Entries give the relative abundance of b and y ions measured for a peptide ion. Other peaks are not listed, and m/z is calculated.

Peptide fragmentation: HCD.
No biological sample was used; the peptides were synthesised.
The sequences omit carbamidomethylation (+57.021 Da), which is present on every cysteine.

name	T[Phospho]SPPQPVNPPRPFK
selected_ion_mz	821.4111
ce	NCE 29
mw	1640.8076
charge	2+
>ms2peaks
391.2340[2.0] y3,
526.3060[2.0] y9^2,
638.8617[5.0] y11^2,
644.3879[1.0] y5,
687.3881[100.0] y12^2,
730.9041[9.0] y13^2,
741.4406[17.0] y6,
855.4835[5.0] y7,
1051.6047[23.0] y9,
1179.6633[2.0] y10,
1276.7161[34.0] y11,
1373.7688[1.0] y12
$$$$

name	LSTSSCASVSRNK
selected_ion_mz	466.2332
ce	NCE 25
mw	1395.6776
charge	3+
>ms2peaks
147.1128[1.0] y1,
201.1234[15.0] b2,
461.2322[4.0] y8^2,
504.2889[4.0] y4,
504.7482[12.0] y9^2,
548.2642[26.0] y10^2,
598.7880[99.0] y11^2,
603.3573[3.0] y5,
642.3041[100.0] y12^2,
690.3893[6.0] y6,
761.4265[4.0] y7,
921.4571[2.0] y8,
1008.4891[1.0] y9
$$$$

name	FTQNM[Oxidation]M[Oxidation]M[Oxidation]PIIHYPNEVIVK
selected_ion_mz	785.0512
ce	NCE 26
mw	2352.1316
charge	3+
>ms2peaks
147.1128[19.0] y1,
246.1812[18.0] y2,
249.1234[23.0] b2,
359.2653[5.0] y3,
458.3337[6.0] y4,
549.8007[31.0] y9^2,
606.3428[9.0] y10^2,
696.8091[10.0] b11^2,
711.4112[53.0] y12^2,
798.4720[47.0] y7,
858.4466[30.0] y14^2,
931.9643[36.0] y15^2,
961.5353[24.0] y8,
988.9858[100.0] y16^2,
997.9441[8.0] b16^2,
1053.0150[20.0] y17^2,
1098.5942[23.0] y9
$$$$

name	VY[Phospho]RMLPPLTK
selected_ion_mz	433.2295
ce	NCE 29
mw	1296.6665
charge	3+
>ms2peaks
147.1128[16.0] y1,
248.1605[24.0] y2,
250.1069[13.0] b3^2,
278.1787[28.0] y5^2,
315.6271[15.0] b4^2,
343.1053[2.0] b2,
361.2445[8.0] y3,
372.1691[6.0] b5^2,
420.6955[19.0] b6^2,
458.2973[55.0] y4,
469.2219[9.0] b7^2,
478.2915[4.0] y8^2,
499.2065[33.0] b3,
555.3501[100.0] y5,
599.8063[20.0] y9^2,
630.2469[31.0] b4,
668.4341[2.0] y6,
743.3310[35.0] b5
$$$$

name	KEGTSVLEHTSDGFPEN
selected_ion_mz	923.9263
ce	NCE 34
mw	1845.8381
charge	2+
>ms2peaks
133.0608[6.0] y1,
258.1448[3.0] b2,
262.1034[11.0] y2,
359.1561[100.0] y3,
491.2536[3.0] b9^2,
541.7775[3.0] b10^2,
585.2935[3.0] b11^2,
602.3144[5.0] b6,
642.8069[5.0] b12^2,
671.3177[14.0] b13^2,
715.3985[5.0] b7,
744.8519[8.0] b14^2,
844.4411[10.0] b8,
981.5000[10.0] b9,
1082.5476[6.0] b10,
1284.6067[4.0] b12,
1341.6281[4.0] b13,
1488.6965[9.0] b14
$$$$

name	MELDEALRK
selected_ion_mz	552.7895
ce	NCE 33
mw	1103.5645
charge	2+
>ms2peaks
147.1128[12.0] y1,
244.1712[2.0] y4^2,
261.0904[83.0] b2,
303.2139[6.0] y2,
308.6925[3.0] y5^2,
366.2060[5.0] y6^2,
374.1744[5.0] b3,
416.2980[8.0] y3,
422.7480[16.0] y7^2,
487.2693[7.0] y8^2,
487.3351[22.0] y4,
489.2014[3.0] b4,
616.3777[45.0] y5,
731.4046[74.0] y6,
844.4887[100.0] y7,
958.4662[2.0] b8,
973.5313[33.0] y8
$$$$

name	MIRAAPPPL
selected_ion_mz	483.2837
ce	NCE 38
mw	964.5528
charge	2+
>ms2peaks
132.1019[3.0] y1,
229.1547[20.0] y2,
272.1572[8.0] b5^2,
320.6836[50.0] b6^2,
326.2074[19.0] y3,
369.2100[5.0] b7^2,
401.2329[10.0] b3,
423.2602[5.0] y4,
472.2701[10.0] b4,
543.3072[100.0] b5,
640.3599[13.0] b6
$$$$

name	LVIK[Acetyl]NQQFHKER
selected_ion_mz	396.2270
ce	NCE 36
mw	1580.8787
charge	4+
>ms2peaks
175.1190[100.0] y1,
213.1598[70.0] b2,
285.1613[61.0] y4^2,
304.1616[58.0] y2,
358.6956[16.0] y5^2,
432.2565[86.0] y3,
543.7756[15.0] y8^2,
569.3154[84.0] y4,
628.8284[16.0] y9^2,
716.3839[56.0] y5,
844.4424[25.0] y6,
972.5010[5.0] y7,
1086.5439[10.0] y8
$$$$

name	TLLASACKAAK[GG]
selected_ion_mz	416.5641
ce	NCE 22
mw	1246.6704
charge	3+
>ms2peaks
131.0815[4.0] y1^2,
215.1390[87.0] b2,
261.1557[27.0] y1,
328.2231[16.0] b3,
332.1928[8.0] y2,
346.1814[3.0] y5^2,
381.7000[10.0] y6^2,
399.2602[3.0] b4,
403.2299[6.0] y3,
425.2160[42.0] y7^2,
460.7346[51.0] y8^2,
494.2682[1.0] b10^2,
517.2766[100.0] y9^2,
531.3250[8.0] y4,
573.8186[4.0] y10^2,
691.3556[21.0] y5,
762.3927[16.0] y6,
849.4247[43.0] y7,
920.4619[11.0] y8
$$$$

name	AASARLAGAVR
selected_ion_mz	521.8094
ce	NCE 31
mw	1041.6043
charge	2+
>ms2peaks
143.0815[21.0] b2,
175.1190[100.0] y1,
230.1135[11.0] b3,
274.1874[3.0] y2,
301.1506[2.0] b4,
345.2245[3.0] y3,
385.2194[8.0] b9^2,
402.2459[17.0] y4,
407.2563[8.0] y8^2,
450.7723[10.0] y9^2,
457.2518[16.0] b5,
473.2831[32.0] y5,
486.2909[4.0] y10^2,
586.3671[55.0] y6,
641.3729[9.0] b7,
698.3944[11.0] b8,
769.4315[56.0] b9,
868.4999[77.0] b10
$$$$

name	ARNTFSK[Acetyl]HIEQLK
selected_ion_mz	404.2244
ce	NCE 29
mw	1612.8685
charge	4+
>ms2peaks
147.1128[30.0] y1,
222.1217[4.0] b4^2,
228.1455[14.0] b2,
259.1526[13.0] y4^2,
260.1969[13.0] y2,
315.6947[1.0] y5^2,
342.1884[33.0] b3,
384.2242[40.0] y6^2,
388.2554[8.0] y3,
391.2205[2.0] y9^3,
443.2361[89.0] b4,
469.2769[30.0] y7^2,
512.7929[100.0] y8^2,
514.9511[1.0] y12^3,
517.2980[28.0] y4,
586.3271[19.0] y9^2,
590.3045[3.0] b5,
613.8174[2.0] b10^2,
630.3821[33.0] y5,
767.4410[52.0] y6,
937.5466[1.0] y7
$$$$